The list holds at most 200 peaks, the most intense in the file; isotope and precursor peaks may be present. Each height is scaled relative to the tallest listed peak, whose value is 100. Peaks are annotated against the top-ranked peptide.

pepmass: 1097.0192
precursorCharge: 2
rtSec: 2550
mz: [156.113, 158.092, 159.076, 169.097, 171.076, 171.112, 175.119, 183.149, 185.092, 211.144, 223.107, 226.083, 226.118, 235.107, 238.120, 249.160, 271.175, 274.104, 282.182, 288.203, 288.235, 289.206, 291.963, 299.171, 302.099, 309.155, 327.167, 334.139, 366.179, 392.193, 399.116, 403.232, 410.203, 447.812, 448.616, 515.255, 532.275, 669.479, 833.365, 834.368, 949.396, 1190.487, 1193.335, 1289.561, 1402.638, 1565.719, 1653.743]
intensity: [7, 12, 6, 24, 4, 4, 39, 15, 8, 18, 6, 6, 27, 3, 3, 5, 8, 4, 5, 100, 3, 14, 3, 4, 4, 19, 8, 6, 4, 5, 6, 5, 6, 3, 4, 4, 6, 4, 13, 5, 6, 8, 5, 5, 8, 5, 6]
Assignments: 158.092 -> y1-NH3, 159.076 -> internal GT, 169.097 -> internal PA, 175.119 -> y1, 183.149 -> a2, 211.144 -> b2, 226.118 -> internal PAG, 271.175 -> y2-NH3, 274.104 -> internal DE[+57.0215]-CO, 282.182 -> b3, 288.203 -> y2, 289.206 -> y2 isotope, 302.099 -> internal DE[+57.0215], 327.167 -> internal PAGT, 403.232 -> y3, 515.255 -> y4-NH3, 532.275 -> y4, 833.365 -> y6, 834.368 -> y6 isotope, 1190.487 -> y9, 1289.561 -> y10, 1402.638 -> y11, 1565.719 -> y12
Proposed peptides:
  IPAGTTSYLVNQDDE[+57.0215]EDLR: 0.25
  IPAGTTSYLVNQDD[+57.0215]EEDLR: 0.20
  LPAGTTSYLVNQDD[+57.0215]EEDLR: 0.20
Precursor neutral mass: 2192.024 Da

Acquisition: The protein sample was treated with trypsin for digestion. Fragment ions were generated by HCD.